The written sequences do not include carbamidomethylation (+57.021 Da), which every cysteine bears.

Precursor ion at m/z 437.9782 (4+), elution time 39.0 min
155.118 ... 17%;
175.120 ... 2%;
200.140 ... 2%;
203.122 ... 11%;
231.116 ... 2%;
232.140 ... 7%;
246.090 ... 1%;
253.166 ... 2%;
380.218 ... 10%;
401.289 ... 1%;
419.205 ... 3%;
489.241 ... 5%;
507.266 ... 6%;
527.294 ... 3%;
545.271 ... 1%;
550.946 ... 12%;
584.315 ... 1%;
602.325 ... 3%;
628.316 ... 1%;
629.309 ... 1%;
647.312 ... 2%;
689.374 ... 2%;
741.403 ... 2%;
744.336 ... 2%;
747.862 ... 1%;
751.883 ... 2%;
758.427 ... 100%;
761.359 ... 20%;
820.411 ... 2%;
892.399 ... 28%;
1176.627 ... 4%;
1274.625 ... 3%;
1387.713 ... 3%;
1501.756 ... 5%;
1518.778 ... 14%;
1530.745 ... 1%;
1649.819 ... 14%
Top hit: VMNLDRFDLRQEGR - near certain, 99%
PTMs: none
Molecular formula: C73H121N25O23S
Theoretical neutral mass: 1747.8788 Da
Precursor mass error: +2.8 ppm
Share of listed intensity explained: 61%
Bond coverage: 7 of 13
Source protein: Catalase-peroxidase (katG, A0A8S8ZXI8)
Protein positions: 696-709
Organism: Sordaria macrospora
Precursor neutral mass: 1747.884 Da
Order taken from the database: N3-D5, R6-D8, L9-R10, Q11-E12
Peak annotations: 175.12 -> y1, 203.12 -> a2, 231.12 -> b2, 232.14 -> y2, 246.09 -> int MN, 419.21 -> int DRF, 489.24 -> y4, 527.29 -> int LRQE, 628.32 -> y5-17, 741.40 -> y6-17, 758.43 -> y6, 1176.63 -> y9, 1274.63 -> y10-17, 1387.71 -> y11-17, 1501.76 -> y12-17, 1518.78 -> y12, 1649.82 -> y13

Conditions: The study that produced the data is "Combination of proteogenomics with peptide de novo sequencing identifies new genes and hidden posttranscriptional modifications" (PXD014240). The sample under study is from Sordaria macrospora. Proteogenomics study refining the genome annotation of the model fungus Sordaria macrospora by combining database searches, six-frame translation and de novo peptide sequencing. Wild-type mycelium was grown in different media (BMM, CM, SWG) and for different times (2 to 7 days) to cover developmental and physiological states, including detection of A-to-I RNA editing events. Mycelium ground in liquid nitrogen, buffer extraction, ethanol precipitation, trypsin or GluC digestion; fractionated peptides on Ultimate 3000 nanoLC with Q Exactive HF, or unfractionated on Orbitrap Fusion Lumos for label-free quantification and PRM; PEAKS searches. Recorded for this sample: strain: R19027 (wild type); genotype: wild type; genome: PRJNA391581; material: mycelium; time: 7 days; medium: BMM liquid medium; method: trypsin digestion, pH 8. Enzyme used for proteolysis: trypsin.